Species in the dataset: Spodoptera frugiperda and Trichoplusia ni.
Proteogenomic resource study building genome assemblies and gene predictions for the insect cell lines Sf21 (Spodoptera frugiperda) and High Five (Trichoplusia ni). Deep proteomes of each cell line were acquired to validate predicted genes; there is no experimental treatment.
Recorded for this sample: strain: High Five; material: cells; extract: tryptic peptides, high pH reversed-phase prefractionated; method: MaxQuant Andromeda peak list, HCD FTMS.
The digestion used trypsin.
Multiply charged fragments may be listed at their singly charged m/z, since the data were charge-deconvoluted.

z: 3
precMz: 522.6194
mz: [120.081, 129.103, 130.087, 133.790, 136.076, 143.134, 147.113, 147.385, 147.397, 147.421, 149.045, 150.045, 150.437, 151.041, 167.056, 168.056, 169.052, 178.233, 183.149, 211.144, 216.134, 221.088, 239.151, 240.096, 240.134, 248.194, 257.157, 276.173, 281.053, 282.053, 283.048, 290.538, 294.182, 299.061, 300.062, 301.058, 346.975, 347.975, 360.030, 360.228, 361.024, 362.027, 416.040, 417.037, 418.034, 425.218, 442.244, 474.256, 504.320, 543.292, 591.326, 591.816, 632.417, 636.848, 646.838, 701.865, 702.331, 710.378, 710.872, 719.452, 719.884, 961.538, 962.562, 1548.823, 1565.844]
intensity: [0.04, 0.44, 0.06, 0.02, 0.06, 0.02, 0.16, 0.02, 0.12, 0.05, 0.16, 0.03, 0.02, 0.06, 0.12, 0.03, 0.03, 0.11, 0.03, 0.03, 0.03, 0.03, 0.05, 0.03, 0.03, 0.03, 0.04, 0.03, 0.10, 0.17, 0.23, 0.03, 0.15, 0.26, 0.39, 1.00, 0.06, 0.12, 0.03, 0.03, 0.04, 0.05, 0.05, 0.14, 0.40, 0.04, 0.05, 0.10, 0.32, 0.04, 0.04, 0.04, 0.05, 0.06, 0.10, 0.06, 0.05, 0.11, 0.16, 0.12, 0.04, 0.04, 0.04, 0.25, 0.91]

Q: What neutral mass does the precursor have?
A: First m/z − 1.00728, then × 3: 1564.836 Da.

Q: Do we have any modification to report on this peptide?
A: No modifications to list.

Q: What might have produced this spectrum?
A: KQQGYGGQSKPIFK (confidence 0.99)

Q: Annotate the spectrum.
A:
120.081 b2-H2O++
129.103 y1-H2O
130.087 y1-NH3
136.076 immonium Y
147.113 y1
239.151 b2-H2O
240.134 b2-NH3
257.157 b2
276.173 y2-H2O
294.182 y2
360.228 y6++
425.218 b4-NH3
442.244 b4
504.320 y4
591.326 y11++
632.417 y5
636.848 b12++
646.838 y12-NH3++
701.865 b13-NH3++
702.331 b7-NH3
710.378 b13++
710.872 y13-NH3++
719.452 y6
961.538 y9
1565.844 p

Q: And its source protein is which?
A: Ribosomal protein L44 (LOC118265548, Q7KF88, Spodoptera frugiperda), residues 44 to 57.

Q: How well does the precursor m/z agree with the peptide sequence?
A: Since the calculated m/z is 522.6193, the error works out to +0.1 ppm.